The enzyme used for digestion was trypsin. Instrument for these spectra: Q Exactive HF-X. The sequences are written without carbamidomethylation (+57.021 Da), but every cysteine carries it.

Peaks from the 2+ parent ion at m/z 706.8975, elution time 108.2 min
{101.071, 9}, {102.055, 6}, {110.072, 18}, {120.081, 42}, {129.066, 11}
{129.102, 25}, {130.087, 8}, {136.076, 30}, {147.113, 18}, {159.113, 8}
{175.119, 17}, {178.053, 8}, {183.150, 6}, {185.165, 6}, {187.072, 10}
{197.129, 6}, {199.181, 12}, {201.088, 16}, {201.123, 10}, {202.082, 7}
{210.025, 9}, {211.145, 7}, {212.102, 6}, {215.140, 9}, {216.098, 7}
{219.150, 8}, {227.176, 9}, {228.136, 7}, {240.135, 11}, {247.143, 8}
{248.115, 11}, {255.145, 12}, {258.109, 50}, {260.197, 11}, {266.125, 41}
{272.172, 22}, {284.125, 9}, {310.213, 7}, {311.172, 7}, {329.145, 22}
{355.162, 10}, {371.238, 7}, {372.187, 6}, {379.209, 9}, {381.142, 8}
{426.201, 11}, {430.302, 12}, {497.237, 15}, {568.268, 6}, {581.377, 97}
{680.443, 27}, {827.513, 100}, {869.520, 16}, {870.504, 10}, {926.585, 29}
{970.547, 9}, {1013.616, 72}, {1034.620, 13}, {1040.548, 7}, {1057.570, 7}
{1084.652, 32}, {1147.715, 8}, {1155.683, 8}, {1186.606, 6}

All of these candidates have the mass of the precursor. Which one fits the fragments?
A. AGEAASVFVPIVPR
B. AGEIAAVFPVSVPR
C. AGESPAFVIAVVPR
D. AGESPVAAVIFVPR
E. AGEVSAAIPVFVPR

Answer A: AGEAASVFVPIVPR. Matched b and y ions per candidate: 13 for A, 6 for B, 6 for C, 6 for D and 7 for E.

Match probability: 0.99
Fragment assignments: 175.119 = y1, 272.172 = y2, 371.238 = y3, 581.377 = y5, 680.443 = y6, 827.513 = y7, 926.585 = y8, 1013.616 = y9, 1084.652 = y10, 1155.683 = y11, 129.066 = b2, 258.109 = b3, 329.145 = b4, 255.145 = y2-NH3, 568.268 = b7-H2O, 101.071 = a2, 183.150 = int(PI-CO), 187.072 = int(GE), 197.129 = int(VP), 201.088 = int(EA), 211.145 = int(PI), 219.150 = int(VF-CO), 247.143 = int(VF), 310.213 = int(VPI), 102.055 = immonium E, 120.081 = immonium F